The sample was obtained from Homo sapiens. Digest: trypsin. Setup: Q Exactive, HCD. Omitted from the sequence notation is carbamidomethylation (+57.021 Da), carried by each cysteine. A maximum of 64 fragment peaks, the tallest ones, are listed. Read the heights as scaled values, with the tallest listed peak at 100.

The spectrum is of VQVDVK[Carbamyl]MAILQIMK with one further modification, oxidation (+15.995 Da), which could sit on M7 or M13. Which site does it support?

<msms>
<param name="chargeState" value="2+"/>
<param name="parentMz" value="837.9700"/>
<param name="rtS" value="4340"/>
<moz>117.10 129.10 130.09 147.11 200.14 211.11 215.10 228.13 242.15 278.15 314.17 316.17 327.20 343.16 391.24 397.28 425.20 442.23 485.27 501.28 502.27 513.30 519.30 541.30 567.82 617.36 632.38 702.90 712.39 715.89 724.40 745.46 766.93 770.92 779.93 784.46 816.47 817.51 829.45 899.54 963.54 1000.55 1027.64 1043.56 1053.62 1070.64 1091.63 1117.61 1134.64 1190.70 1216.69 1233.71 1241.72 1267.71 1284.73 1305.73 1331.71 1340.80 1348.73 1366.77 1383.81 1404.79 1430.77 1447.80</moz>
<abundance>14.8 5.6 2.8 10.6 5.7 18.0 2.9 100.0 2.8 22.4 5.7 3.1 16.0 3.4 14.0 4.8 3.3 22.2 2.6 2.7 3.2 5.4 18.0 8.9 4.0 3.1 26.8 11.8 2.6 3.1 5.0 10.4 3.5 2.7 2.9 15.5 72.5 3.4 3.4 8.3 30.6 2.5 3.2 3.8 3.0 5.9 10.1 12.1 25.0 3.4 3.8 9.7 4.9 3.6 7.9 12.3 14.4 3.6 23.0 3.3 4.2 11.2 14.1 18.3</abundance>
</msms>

M7, not M13, is consistent with y2 at 278.15, y4 at 519.30 and y5 at 632.38. With the modification at M7, the peptide reads VQVDVK[Carbamyl]M[Oxidation]AILQIMK.

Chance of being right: 0.90
Matched peaks:
* 129.10 = y1-H2O
* 130.09 = y1-NH3
* 147.11 = y1
* 200.14 = a2
* 211.11 = b2-NH3
* 215.10 = VD internal
* 228.13 = b2
* 242.15 = LQ internal
* 278.15 = y2
* 314.17 = VDV internal
* 327.20 = b3
* 343.16 = QVD internal
* 391.24 = y3
* 425.20 = b4-NH3
* 442.23 = b4
* 485.27 = VDVK[Carbamyl] internal
* 501.28 = y4-H2O
* 502.27 = y4-NH3
* 513.30 = a5
* 519.30 = y4
* 541.30 = b5
* 567.82 = y9++
* 617.36 = y10++
* 632.38 = y5
* 712.39 = b6
* 715.89 = y12-NH3++
* 724.40 = y12++
* 745.46 = y6
* 779.93 = y13-NH3++
* 829.45 = p-NH3++
* 899.54 = y8-CH4SO
* 963.54 = y8
* 1043.56 = b9
* 1070.64 = y9-CH4SO
* 1117.61 = y9-NH3
* 1134.64 = y9
* 1233.71 = y10
* 1284.73 = y11-CH4SO
* 1331.71 = y11-NH3
* 1348.73 = y11
* 1383.81 = y12-CH4SO
* 1430.77 = y12-NH3
* 1447.80 = y12